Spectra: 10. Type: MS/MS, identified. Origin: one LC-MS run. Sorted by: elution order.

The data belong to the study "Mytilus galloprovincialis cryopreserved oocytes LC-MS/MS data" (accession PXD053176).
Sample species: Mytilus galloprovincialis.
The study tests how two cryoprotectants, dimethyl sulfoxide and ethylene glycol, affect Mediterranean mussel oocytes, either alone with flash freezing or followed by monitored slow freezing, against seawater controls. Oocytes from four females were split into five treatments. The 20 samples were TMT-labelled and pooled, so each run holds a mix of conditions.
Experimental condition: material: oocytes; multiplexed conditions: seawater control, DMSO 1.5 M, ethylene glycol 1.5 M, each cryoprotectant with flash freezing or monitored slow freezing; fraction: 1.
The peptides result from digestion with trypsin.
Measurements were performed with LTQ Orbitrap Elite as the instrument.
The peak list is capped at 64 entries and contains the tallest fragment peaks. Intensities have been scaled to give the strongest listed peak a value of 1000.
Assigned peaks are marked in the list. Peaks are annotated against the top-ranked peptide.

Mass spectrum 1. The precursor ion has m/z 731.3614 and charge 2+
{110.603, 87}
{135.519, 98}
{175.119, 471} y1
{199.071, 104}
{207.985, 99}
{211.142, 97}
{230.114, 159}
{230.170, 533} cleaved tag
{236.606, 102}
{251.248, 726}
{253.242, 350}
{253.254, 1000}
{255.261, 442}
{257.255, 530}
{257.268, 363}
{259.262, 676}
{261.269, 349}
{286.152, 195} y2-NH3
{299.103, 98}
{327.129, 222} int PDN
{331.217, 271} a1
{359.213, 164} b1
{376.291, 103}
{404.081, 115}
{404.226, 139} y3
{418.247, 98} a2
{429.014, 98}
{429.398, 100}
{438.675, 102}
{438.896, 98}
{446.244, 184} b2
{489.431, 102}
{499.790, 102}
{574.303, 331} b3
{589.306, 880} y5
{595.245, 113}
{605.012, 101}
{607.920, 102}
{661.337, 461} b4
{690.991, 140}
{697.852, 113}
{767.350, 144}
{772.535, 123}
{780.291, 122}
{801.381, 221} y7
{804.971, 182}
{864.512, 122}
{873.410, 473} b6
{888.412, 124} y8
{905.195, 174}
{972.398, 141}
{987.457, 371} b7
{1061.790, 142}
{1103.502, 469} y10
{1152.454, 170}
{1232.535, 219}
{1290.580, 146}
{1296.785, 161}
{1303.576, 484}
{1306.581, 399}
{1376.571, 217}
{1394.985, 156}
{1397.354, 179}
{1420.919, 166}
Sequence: [+229.1629]-ESQSPDNATQR
Estimated probability: 0.99
PTMs: a TMT 6/10/11-plex tag on the N-terminus
Calculated mass: 1460.7058 Da
Intensity explained: 36%
Backbone bonds with an ion: 8 of 10
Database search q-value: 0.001
Protein match: Transportin-1 (MGAL_10B025294, A0A8B6FZN2)
Organism: Mytilus galloprovincialis

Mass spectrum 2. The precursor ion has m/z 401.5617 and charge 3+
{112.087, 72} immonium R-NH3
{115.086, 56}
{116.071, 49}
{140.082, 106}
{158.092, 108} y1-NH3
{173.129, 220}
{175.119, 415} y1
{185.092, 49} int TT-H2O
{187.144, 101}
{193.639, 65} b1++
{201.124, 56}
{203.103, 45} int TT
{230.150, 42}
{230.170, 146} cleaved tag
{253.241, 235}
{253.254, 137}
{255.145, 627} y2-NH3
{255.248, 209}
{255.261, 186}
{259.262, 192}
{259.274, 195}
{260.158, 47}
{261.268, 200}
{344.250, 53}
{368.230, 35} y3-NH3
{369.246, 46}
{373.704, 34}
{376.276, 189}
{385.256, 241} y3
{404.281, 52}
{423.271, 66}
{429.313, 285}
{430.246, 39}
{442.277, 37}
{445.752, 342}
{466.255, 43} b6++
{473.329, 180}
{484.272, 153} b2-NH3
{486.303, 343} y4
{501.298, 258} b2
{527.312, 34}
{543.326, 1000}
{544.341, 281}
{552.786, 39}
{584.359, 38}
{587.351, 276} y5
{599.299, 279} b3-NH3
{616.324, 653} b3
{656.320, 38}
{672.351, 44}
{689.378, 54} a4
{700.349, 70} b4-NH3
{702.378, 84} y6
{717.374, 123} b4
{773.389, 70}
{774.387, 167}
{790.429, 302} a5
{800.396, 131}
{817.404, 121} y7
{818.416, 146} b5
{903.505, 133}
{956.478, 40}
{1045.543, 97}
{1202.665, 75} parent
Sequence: [+229.1629]-RDDTTLPR
Estimated probability: 0.99
PTMs: a TMT 6/10/11-plex tag on the N-terminus
Calculated mass: 1201.6618 Da
Intensity explained: 47%
Backbone bonds with an ion: 7 of 7
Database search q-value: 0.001
Protein match: Leucine-rich PPR motif-containing protein, mitochondrial (MGAL_10B060224, A0A8B6CJW3)
Organism: Mytilus galloprovincialis

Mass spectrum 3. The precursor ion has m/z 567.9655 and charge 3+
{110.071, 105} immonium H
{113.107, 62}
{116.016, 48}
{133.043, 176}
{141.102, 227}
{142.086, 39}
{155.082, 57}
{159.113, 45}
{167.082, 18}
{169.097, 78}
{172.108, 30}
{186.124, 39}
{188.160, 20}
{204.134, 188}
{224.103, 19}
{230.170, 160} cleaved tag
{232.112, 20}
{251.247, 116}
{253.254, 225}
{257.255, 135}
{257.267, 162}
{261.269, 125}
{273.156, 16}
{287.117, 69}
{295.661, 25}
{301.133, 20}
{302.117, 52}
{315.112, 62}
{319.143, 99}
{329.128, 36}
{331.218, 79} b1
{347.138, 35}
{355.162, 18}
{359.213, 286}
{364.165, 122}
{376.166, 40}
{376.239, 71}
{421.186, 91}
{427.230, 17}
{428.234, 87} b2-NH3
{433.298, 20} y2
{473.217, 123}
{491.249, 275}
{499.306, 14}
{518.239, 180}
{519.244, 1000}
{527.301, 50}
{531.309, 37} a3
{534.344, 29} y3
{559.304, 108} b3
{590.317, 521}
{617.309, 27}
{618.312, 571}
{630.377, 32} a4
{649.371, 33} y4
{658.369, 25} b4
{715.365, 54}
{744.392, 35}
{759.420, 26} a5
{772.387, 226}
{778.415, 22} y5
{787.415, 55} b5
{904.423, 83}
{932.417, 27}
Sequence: [+229.1629]-TNNVEHEDTGK[+229.1629]
Estimated probability: 0.90
PTMs: a TMT 6/10/11-plex tag on the N-terminus and a TMT 6/10/11-plex tag on K11
Calculated mass: 1700.8735 Da
Intensity explained: 12%
Backbone bonds with an ion: 8 of 10
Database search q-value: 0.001
Protein match: Coatomer subunit beta (MGAL_10B014351, A0A8B6F1F4)
Organism: Mytilus galloprovincialis

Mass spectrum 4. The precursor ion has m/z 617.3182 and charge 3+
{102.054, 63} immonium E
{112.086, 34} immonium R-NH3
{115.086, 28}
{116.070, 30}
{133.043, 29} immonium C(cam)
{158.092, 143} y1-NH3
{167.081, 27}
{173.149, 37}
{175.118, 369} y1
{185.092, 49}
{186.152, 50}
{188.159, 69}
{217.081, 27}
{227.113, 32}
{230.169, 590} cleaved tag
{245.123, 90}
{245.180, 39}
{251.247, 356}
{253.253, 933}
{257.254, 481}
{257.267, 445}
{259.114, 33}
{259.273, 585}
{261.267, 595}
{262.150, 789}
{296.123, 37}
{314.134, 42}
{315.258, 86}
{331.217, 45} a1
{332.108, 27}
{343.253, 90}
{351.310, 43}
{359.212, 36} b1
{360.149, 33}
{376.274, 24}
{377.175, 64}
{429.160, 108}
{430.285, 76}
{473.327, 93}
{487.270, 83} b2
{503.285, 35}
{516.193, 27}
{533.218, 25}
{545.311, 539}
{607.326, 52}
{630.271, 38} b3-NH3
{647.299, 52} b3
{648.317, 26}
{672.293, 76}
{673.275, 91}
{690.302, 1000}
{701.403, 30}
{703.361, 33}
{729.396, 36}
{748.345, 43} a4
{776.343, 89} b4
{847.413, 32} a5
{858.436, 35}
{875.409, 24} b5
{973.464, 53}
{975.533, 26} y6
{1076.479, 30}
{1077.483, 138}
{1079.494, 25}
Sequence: [+229.1629]-EQC[+57.0215]EVVDNK[+229.1629]DR
Estimated probability: 0.90
PTMs: a TMT 6/10/11-plex tag on the N-terminus, carbamidomethylation on C3 and a TMT 6/10/11-plex tag on K9
Calculated mass: 1848.9406 Da
Intensity explained: 18%
Backbone bonds with an ion: 6 of 10
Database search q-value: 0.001

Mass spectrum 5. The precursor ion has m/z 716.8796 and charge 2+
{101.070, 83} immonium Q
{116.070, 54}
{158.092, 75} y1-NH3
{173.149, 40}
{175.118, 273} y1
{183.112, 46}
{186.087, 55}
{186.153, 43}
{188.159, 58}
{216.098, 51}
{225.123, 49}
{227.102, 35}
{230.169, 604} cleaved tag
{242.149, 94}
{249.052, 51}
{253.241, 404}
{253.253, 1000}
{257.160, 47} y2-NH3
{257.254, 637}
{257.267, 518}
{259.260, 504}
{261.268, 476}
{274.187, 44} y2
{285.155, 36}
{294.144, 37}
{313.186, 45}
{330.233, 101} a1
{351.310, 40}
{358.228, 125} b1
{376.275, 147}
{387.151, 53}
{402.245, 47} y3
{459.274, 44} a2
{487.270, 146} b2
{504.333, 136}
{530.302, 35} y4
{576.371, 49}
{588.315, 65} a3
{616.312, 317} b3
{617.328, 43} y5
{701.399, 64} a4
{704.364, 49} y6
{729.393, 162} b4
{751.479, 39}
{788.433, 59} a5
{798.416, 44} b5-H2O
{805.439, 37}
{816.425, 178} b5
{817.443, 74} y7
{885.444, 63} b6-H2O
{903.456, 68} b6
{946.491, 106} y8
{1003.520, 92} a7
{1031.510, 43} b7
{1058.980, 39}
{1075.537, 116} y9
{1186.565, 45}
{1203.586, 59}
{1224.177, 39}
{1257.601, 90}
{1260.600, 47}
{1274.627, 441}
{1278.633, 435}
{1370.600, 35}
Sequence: [+229.1629]-QEELSSQQVR
Estimated probability: 0.99
PTMs: a TMT 6/10/11-plex tag on the N-terminus
Calculated mass: 1431.7521 Da
Intensity explained: 35%
Backbone bonds with an ion: 9 of 9
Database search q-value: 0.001
Protein match: Dynactin 1 (MGAL_10B052977, A0A8B6EGU4)
Organism: Mytilus galloprovincialis

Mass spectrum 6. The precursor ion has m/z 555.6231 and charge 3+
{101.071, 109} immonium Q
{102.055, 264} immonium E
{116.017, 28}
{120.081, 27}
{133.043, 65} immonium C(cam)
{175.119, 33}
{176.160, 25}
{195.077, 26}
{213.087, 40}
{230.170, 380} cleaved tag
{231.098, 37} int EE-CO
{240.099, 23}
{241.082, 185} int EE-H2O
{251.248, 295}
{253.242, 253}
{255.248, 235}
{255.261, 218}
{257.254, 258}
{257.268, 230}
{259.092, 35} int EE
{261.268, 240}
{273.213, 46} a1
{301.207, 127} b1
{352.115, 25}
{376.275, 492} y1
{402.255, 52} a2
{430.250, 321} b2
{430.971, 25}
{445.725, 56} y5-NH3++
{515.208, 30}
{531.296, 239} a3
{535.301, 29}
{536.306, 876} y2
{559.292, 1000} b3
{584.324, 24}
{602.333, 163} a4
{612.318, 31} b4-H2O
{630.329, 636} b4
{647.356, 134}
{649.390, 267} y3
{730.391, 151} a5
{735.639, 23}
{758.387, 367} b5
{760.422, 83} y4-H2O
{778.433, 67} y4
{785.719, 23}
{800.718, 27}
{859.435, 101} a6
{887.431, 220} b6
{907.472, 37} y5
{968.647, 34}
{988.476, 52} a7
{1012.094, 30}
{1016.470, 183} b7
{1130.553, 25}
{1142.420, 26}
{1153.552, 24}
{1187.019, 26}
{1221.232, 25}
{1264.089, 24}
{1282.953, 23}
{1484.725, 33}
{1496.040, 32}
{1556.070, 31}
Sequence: [+229.1629]-AEEAQEELC[+57.0215]K[+229.1629]
Estimated probability: 0.99
PTMs: a TMT 6/10/11-plex tag on the N-terminus, carbamidomethylation on C9 and a TMT 6/10/11-plex tag on K10
Calculated mass: 1663.8493 Da
Intensity explained: 72%
Backbone bonds with an ion: 9 of 9
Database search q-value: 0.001
Protein match: ADP-ribosylation factor 1 (MGAL_10B027384, A0A8B6D0Q7)
Organism: Mytilus galloprovincialis

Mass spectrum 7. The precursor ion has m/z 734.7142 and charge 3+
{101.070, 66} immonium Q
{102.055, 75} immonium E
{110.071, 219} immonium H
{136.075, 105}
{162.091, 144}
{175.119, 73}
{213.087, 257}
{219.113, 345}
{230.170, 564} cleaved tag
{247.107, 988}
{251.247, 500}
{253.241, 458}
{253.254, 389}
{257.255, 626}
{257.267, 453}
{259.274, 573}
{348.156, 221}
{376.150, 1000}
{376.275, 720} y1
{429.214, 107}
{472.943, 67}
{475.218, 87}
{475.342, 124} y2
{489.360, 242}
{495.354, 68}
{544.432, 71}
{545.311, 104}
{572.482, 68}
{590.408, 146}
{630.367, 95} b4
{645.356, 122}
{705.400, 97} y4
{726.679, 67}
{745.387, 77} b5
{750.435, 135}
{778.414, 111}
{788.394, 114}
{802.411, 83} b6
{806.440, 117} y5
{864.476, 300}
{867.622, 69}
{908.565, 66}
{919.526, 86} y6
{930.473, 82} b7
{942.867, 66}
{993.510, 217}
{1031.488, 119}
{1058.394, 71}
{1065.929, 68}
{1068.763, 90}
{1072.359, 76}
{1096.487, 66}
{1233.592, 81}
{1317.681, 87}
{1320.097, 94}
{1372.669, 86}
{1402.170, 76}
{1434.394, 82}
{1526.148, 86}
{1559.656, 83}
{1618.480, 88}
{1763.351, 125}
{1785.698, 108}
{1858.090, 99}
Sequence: [+229.1629]-IESADGQTHDLTDDVK[+229.1629]
Estimated probability: 0.90
PTMs: a TMT 6/10/11-plex tag on the N-terminus and a TMT 6/10/11-plex tag on K16
Calculated mass: 2201.1218 Da
Intensity explained: 19%
Backbone bonds with an ion: 9 of 15
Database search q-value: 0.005
Protein match: Insulin-like growth factor 2 receptor (MGAL_10B031949, A0A8B6CYI6)
Organism: Mytilus galloprovincialis

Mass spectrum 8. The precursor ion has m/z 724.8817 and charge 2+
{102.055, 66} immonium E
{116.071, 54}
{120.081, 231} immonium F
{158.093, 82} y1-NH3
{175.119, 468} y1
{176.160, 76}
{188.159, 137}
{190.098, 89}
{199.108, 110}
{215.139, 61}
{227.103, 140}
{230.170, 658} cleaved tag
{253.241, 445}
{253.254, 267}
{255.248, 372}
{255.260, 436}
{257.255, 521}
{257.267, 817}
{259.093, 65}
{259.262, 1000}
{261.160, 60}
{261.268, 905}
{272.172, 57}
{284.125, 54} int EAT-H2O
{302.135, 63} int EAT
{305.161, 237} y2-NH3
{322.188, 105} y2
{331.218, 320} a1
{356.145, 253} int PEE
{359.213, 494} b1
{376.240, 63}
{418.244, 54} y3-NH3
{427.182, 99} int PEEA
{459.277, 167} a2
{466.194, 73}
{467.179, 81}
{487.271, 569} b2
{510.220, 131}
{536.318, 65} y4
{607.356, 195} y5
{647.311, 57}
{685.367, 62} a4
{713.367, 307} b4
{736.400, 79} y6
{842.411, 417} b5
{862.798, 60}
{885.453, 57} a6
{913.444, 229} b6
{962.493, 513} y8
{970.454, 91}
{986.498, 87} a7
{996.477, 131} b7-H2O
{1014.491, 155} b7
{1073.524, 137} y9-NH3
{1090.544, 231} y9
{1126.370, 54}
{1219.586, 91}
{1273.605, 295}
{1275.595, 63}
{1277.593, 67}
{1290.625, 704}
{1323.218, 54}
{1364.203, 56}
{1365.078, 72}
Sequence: [+229.1629]-EQPEEATIFR
Estimated probability: 0.99
PTMs: a TMT 6/10/11-plex tag on the N-terminus
Calculated mass: 1447.7510 Da
Intensity explained: 46%
Backbone bonds with an ion: 8 of 9
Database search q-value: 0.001
Protein match: Homoserine O-acetyltransferase (MGAL_10B025243, A0A8B6F3M6)
Organism: Mytilus galloprovincialis

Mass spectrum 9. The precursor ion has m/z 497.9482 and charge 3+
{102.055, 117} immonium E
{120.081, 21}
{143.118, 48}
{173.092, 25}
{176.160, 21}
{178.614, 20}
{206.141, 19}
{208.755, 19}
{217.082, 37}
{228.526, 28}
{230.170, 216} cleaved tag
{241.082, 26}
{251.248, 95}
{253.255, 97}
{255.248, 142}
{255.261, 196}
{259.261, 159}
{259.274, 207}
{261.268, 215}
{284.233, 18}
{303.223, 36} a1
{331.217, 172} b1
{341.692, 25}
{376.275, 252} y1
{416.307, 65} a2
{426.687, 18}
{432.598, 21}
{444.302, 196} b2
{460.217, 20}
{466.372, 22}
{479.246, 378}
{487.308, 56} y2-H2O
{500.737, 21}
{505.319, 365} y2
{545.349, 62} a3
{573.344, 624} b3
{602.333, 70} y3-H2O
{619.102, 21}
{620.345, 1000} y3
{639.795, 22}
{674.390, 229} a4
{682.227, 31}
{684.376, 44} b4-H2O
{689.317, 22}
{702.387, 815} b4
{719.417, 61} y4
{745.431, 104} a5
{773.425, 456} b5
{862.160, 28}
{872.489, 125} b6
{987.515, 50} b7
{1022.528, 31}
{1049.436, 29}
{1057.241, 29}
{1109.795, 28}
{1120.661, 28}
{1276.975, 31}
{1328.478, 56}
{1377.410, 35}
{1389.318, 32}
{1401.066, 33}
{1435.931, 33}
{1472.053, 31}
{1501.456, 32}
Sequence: [+229.1629]-TIEEAVDEK[+229.1629]
Estimated probability: 0.99
PTMs: a TMT 6/10/11-plex tag on the N-terminus and a TMT 6/10/11-plex tag on K9
Calculated mass: 1490.8234 Da
Intensity explained: 68%
Backbone bonds with an ion: 8 of 8
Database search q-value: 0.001
Protein match: Endoplasmic reticulum chaperone BIP (MGAL_10B043700, A0A8B6DZ82)
Organism: Mytilus galloprovincialis

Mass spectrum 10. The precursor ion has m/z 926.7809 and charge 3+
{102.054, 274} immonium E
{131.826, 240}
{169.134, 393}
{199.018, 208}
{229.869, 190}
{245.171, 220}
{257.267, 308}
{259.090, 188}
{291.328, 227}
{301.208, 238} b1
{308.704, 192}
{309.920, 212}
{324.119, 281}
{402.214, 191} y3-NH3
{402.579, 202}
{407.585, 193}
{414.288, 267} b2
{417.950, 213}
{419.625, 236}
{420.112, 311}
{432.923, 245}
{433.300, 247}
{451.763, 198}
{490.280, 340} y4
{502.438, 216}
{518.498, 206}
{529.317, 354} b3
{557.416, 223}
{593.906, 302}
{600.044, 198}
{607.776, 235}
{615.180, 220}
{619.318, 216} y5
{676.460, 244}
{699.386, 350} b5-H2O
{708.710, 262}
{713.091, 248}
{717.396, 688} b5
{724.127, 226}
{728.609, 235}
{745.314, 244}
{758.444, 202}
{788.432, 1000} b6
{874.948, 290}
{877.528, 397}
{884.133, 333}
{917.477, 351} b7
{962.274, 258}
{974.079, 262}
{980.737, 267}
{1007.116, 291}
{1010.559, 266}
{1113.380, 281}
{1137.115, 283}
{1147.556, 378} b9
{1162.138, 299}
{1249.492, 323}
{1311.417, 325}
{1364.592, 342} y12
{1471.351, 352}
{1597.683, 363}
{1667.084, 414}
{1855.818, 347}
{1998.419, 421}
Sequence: [+229.1629]-AIDSTAEETAPVQETGTNDEAMLR
Estimated probability: 0.90
PTMs: a TMT 6/10/11-plex tag on the N-terminus
Calculated mass: 2777.3228 Da
Intensity explained: 27%
Backbone bonds with an ion: 10 of 23
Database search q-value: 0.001
Protein match: 26S proteasome non-ATPase regulatory subunit 4 (MGAL_10B053420, A0A8B6FUD2)
Organism: Mytilus galloprovincialis